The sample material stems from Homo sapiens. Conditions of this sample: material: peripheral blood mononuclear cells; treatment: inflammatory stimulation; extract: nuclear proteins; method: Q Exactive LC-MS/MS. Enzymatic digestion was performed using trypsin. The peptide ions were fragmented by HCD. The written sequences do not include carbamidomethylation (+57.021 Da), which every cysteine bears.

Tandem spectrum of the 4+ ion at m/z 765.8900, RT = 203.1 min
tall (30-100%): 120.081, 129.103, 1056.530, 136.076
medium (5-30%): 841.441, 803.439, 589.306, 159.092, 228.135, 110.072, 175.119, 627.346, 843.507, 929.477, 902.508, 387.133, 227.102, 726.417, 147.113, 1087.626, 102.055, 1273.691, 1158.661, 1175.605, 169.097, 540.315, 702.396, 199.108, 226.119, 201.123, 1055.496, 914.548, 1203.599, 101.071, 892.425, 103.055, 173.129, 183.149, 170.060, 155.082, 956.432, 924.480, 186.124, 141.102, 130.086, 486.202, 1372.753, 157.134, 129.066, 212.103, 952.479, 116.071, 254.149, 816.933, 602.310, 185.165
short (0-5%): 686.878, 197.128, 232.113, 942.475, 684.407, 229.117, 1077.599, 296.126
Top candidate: (ac)-SLRIDVDTNFPECVVDAGKVTLGTQQR (prob. 99%)
PTMs: acetylation on the N-terminus
Elemental formula: C130H214N38O45S
Mass error: -1.2 ppm
Matched intensity: 59%
Organism: Homo sapiens
Explained peaks: 101.071 imm Q | 102.055 a(1) | 120.081 imm F | 129.066 int(AG) | 173.129 int(VT-CO) | 175.119 y(1) | 186.124 int(GK) | 199.108 int(PE-CO) | 201.123 int(VT) | 227.102 int(PE) | 229.117 int(ID) | 387.133 int(PEC) | 486.202 int(PECV) | 589.306 y(5) | 602.310 b(10)^2 | 627.346 b(5) | 686.878 y(13)^2 | 702.396 y(6) | 726.417 b(6) | 803.439 y(7) | 841.441 b(7) | 902.508 y(8) | 924.480 b(8)-H2O | 929.477 y(17)^2 | 942.475 b(8) | 1056.530 b(9) | 1087.626 y(10) | 1158.661 y(11) | 1175.605 a(10) | 1203.599 b(10) | 1273.691 y(12) | 1372.753 y(13)